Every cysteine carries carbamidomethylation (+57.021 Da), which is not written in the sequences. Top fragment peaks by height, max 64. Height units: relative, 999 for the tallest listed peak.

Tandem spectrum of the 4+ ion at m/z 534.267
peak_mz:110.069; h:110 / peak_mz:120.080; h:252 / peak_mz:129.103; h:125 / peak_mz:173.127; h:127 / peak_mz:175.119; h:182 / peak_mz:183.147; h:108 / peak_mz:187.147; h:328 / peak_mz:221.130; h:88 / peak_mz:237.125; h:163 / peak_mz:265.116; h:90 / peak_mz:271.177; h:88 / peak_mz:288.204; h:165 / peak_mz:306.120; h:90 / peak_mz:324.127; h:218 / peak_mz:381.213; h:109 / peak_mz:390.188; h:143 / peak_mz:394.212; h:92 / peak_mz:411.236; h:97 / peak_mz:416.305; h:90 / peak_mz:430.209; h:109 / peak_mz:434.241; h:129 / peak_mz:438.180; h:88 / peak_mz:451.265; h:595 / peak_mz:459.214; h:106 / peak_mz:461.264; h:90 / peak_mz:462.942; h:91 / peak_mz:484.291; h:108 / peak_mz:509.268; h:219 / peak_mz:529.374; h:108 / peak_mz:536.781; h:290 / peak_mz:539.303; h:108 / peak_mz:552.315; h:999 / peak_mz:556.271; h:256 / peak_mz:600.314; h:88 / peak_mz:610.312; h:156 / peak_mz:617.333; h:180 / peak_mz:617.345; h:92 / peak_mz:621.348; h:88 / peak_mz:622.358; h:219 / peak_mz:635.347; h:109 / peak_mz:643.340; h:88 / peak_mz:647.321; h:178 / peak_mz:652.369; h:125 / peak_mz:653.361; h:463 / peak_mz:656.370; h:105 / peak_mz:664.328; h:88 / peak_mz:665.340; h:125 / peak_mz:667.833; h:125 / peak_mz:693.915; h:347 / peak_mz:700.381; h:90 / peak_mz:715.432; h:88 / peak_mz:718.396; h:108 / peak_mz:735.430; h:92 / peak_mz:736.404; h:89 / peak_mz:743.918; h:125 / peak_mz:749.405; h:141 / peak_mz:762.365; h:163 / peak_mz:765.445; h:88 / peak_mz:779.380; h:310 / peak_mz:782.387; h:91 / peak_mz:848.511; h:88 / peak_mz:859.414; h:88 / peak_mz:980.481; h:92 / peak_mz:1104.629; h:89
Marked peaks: 175.119 [y1], 288.204 [y2], 451.265 [y3], 552.315 [y4], 653.361 [y5], 324.127 [b3], 438.180 [b5], 665.340 [b7], 779.380 [b8], 390.188 [b8++], 536.781 [b11++], 610.312 [b12++], 667.833 [b13++], 980.481 [b18++], 271.177 [y2-NH3], 434.241 [y3-NH3], 635.347 [y5-H2O], 736.404 [y6-CH4SO], 782.387 [y6-H2O], 306.120 [b3-H2O], 647.321 [b7-H2O], 762.365 [b8-NH3], 859.414 [b9-NH3], 430.209 [b9-NH3++], 110.069 [immonium H], 120.080 [immonium F]
Candidates:
* DAHGGKVNPPVFDM[Oxidation]TTYLR | almost certain
Calculated mass: 2133.0313 Da
Share of listed intensity explained: 53%
Bonds covered: 12 of 18
Measured neutral mass: 2133.039 Da

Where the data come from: The biological material was derived from Cyprinus carpio. Recorded for this sample: material: skin mucus; treatment: Ichthyophthirius multifiliis exposure by cohabitation; time: 1 day post-exposure; group: exposed 1 day. Enzymatic digestion was performed using trypsin. Measured on TripleTOF 5600.